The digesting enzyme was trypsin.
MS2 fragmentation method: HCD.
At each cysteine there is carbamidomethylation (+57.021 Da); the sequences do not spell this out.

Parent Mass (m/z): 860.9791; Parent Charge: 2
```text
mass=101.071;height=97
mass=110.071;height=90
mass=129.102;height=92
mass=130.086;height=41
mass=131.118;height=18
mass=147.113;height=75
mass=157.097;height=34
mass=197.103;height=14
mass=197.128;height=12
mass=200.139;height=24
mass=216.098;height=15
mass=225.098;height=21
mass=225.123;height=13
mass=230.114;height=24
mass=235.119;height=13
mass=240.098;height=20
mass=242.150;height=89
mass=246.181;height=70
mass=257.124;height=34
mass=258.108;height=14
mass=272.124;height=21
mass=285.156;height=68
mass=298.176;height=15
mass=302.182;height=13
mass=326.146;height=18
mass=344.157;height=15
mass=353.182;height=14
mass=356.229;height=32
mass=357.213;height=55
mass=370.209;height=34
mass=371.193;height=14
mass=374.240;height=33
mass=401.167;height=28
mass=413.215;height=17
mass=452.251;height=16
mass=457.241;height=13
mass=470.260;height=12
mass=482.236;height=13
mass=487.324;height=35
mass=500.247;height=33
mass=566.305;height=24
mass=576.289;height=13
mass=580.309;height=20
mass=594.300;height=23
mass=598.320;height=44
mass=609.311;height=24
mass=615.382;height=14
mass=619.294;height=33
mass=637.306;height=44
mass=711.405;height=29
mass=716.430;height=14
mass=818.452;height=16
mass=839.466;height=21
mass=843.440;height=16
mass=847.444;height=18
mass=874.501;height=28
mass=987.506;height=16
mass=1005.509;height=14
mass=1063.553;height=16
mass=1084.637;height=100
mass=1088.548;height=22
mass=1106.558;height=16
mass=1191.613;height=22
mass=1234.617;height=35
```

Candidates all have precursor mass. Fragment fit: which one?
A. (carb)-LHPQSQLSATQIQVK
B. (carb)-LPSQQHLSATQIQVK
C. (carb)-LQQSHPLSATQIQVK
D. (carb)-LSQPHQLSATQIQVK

C
Series b and y, matched ions: 12 for A, 12 for B, 17 for C and 12 for D.

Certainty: high, 99%
Peak identities:
  1084.637 y10
  101.071 immonium Q
  129.102 a1
  110.071 immonium H
  242.150 internal QI
  147.113 y1
  246.181 y2
  285.156 b2
  357.213 y3-NH3
  637.306 b5
  598.320 internal PLSATQ
  130.086 y1-NH3
  487.324 y4
  1234.617 b11
  370.209 internal QIQ
  257.124 internal QQ
  157.097 b1
  619.294 b5-H2O
  374.240 y3
  500.247 b4
  356.229 y3-H2O
  874.501 y8
  230.114 internal TQ
  609.311 a5
  1088.548 b10-H2O
  225.098 internal SH
  326.146 internal QQS-H2O
  847.444 b7
  413.215 b3
  1106.558 b10
  987.506 b9-H2O
  216.098 internal QS
  344.157 internal QQS
  298.176 internal PLS
  1005.509 b9
  615.382 y5
  197.103 internal SH-CO
  716.430 y6
  235.119 internal HP
  482.236 b4-H2O
  470.260 internal PLSAT